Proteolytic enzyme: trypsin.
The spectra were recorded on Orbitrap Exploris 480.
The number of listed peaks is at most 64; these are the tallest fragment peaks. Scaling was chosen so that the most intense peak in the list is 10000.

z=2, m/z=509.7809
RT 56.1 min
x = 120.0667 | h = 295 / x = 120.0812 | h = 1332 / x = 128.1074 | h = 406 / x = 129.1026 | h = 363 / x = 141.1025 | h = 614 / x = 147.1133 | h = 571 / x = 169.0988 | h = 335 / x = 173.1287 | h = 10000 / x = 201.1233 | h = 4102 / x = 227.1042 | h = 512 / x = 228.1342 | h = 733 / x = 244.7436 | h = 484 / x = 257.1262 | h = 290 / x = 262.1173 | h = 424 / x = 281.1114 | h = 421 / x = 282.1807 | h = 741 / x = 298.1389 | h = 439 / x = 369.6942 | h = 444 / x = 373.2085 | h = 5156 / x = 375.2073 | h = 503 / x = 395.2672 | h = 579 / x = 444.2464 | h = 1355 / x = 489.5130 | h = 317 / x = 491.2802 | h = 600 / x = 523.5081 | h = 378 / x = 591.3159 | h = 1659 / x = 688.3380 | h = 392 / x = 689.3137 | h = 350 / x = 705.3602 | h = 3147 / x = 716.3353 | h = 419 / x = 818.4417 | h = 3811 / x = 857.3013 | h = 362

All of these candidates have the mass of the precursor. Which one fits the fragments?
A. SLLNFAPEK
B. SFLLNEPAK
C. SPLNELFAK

SLLNFAPEK (A). The counts of b and y ions that match are 7 for A, 2 for B and 1 for C.

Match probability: 0.99
Annotation: 147.1133 is y1+ | 373.2085 is y3+ | 444.2464 is y4+ | 591.3159 is y5+ | 705.3602 is y6+ | 818.4417 is y7+ | 201.1233 is b2+ | 129.1026 is y1-H2O+ | 688.3380 is y6-NH3+ | 173.1287 is a2+ | 141.1025 is AP-CO internal | 169.0988 is AP internal | 227.1042 is PE internal | 228.1342 is LN internal | 262.1173 is NF internal | 298.1389 is APE internal | 120.0812 is F immonium